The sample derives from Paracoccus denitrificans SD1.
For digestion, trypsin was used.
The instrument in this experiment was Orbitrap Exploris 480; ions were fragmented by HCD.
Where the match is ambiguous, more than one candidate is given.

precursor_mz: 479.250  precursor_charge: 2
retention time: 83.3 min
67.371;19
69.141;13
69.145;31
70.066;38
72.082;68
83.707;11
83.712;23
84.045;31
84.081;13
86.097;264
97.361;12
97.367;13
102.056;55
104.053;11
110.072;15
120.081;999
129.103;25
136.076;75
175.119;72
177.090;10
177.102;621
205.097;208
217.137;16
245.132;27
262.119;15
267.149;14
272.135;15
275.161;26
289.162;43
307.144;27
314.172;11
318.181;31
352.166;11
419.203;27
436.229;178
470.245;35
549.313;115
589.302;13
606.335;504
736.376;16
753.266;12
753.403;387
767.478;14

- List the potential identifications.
  GFFGLFNR, 99%

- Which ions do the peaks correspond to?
  * 86.097 = imm. L/I
* 120.081 = imm. F
* 175.119 = y1
* 177.102 = a2
* 205.097 = b2
* 262.119 = FN internal
* 272.135 = y2-NH3
* 275.161 = y4^2
* 289.162 = y2
* 318.181 = FGL internal
* 352.166 = b3
* 419.203 = y3-NH3
* 436.229 = y3
* 470.245 = precursor-H2O^2
* 549.313 = y4
* 606.335 = y5
* 736.376 = y6-NH3
* 753.403 = y6

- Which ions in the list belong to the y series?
  y1, y2, y3, y4, y5 and y6.

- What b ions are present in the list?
  b2 and b3.